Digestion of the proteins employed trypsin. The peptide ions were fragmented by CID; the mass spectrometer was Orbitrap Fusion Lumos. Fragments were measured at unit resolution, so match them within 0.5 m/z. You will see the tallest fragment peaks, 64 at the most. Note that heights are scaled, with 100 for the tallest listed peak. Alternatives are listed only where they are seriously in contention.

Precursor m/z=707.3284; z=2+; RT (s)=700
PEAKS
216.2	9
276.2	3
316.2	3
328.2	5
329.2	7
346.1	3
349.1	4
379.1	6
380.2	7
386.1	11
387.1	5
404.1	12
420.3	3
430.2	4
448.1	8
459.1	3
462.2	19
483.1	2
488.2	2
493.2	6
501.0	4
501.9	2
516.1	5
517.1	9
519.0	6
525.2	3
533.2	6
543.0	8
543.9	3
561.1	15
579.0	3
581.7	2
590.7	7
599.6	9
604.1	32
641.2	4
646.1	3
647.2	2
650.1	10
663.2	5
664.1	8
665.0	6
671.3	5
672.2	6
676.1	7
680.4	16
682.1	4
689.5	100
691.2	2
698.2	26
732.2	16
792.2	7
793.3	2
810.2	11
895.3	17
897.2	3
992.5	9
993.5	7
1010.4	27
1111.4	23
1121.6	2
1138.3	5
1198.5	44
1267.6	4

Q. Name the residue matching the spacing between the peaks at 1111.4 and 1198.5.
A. The difference is 87.1, which corresponds to serine (S), residue mass 87.0.

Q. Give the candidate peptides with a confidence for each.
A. NTSTDYQSLQEK - 99%

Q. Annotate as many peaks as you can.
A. 1198.5 [y10], 604.1 [y5], 1010.4 [y8], 698.2 [prec-H2O^2+], 1111.4 [y9], 895.3 [y7], 732.2 [y6], 404.1 [b4 or y3], 386.1 [b4-H2O or y3-H2O], 810.2 [b7], 650.1 [y11^2+], 517.1 [y4], 599.6 [y10^2+], 216.2 [b2], 448.1 [y7^2+], 664.1 [b6-H2O], 792.2 [b7-H2O], 519.0 [b5], 1138.3 [b10], 501.0 [b5-H2O], 682.1 [b6], 1267.6 [b11], 897.2 [b8], 276.2 [y2]

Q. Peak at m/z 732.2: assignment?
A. m/z 732.2 is labelled y6, which refers to the last 6 residues (QSLQEK), charge 1+.

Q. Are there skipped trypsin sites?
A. No, none.

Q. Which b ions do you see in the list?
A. b2, b5, b6, b7, b8, b10 and b11.